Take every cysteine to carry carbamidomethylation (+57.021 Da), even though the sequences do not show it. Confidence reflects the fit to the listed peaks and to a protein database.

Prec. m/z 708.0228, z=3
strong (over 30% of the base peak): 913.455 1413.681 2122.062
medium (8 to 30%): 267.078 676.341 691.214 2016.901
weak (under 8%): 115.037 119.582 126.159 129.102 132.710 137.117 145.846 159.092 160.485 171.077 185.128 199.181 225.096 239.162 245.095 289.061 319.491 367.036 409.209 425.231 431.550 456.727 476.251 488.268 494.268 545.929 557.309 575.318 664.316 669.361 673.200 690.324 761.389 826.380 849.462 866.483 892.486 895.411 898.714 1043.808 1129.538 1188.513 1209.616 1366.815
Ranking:
1) EK[+8.0142]EVDGLLTSEPM[+15.9949]GSPVSSK[+8.0142] (confidence 85%)
Modified residues: a heavy SILAC label on K2, oxidation on M13 and a heavy SILAC label on K20; Explained intensity: 45%; Backbone bonds with an ion: 5 of 19; From protein: Ataxin-2-like protein (ATXN2L, Q8WWM7); Organism: Homo sapiens; Residues whose order the peaks leave open: E1-V4, D5-L8, S10-E11, P12-M13, G14-K20
Peak identities: y7 at 669.36 | y9 at 913.46 | y11 at 1129.54 | b4 at 494.27 | b8 at 892.49 | b11 at 1209.62 | y1-H2O at 137.12 | y9-CH4SO at 849.46 | b4-H2O at 476.25 | b7-H2O at 761.39 | b9-H2O(2+) at 488.27 | p at 2122.06

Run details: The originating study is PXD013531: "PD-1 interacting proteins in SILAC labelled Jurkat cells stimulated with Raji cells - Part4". The sample is from Homo sapiens. Jurkat-PD-1-OST cells mixed with SILAC heavy (Lys8/Arg10) Raji cells plus SEE, lysed in n-dodecyl-β-maltoside, Strep-Tactin affinity purification, trypsin digestion; Orbitrap Fusion Lumos HCD data-dependent acquisition. The sample: strain: Jurkat T cells with heavy-labelled Raji B cells; material: PD-1-OST affinity-purified complexes from cell lysate; extract: Strep-Tactin affinity purification. The proteins underwent trypsin digestion. Acquisition was done on Orbitrap Fusion Lumos. Peaks come from MaxQuant's processed lists, in which most multiply charged fragments are given as 1+.